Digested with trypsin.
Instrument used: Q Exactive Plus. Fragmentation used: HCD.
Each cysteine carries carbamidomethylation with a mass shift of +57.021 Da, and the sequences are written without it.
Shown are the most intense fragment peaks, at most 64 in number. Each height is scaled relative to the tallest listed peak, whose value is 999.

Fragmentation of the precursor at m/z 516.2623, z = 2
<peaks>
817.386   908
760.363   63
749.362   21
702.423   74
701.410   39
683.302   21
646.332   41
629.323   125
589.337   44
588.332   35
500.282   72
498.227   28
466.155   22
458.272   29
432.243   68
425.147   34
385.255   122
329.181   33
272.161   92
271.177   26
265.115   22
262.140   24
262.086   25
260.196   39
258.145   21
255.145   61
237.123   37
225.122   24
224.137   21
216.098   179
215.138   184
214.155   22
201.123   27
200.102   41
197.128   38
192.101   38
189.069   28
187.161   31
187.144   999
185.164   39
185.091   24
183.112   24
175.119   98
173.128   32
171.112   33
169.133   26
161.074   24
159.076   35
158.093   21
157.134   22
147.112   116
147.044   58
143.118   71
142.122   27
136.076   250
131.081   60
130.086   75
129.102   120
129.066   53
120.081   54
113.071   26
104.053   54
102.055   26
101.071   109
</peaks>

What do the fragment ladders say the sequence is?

A precursor at m/z 516.2623 with charge 2+ means a neutral mass of 1030.510 Da.

y-ion ladder, read starting at the C-terminus, from H2O plus a proton (19.018):
y1 175.119: +156.101 = R
y3 385.255: +210.136 = possibly L/I + P (order not shown)
y4 500.282: +115.027 = D
y5 629.323: +129.041 = E
y7 817.386: +188.063 = possibly G + M, or S + T (order not shown)
Interval from the last y ion to the full peptide (MH+): 214.13 = possibly L/I + T (order not shown)

Beginning at a proton (1.007), read the b ions from the N-terminus:
b2 215.138: +214.131 = possibly L/I + T (order not shown)
b3 272.161: +57.023 = G
b ion 760.363: +488.202 = residues not identified by this step
Final b -> MH+ less water: 253.14 = possibly P + R (order not shown)

Between the cleavages of b 272.161 and y 629.323, by the precursor mass: 131.04 = M
Between the cleavages of b 760.363 and y 385.255, by the precursor mass: 113.09 = L/I
Between the cleavages of b 760.363 and y 175.119, by the precursor mass: 97.04 = P

Result: {214.131}GMEDLPR, incomplete where a mass is shown. I and L are not distinguished.

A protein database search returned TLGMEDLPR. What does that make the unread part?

Gap 214.131 -> TL (214.132)
Whole peptide: calculated 1030.512 Da, measured 1030.510.

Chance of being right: 0.99
Fragment ions:
immonium E	102.055
immonium M	104.053
LG-CO internal	143.118
y1-NH3	158.093
GM-CO internal	161.074
LG internal	171.112
y1	175.119
a2	187.144
GM internal	189.069
b2-H2O	197.128
b2	215.138
y2-NH3	255.145
b3	272.161
y3	385.255
y4	500.282
y5	629.323
b7	760.363
y7	817.386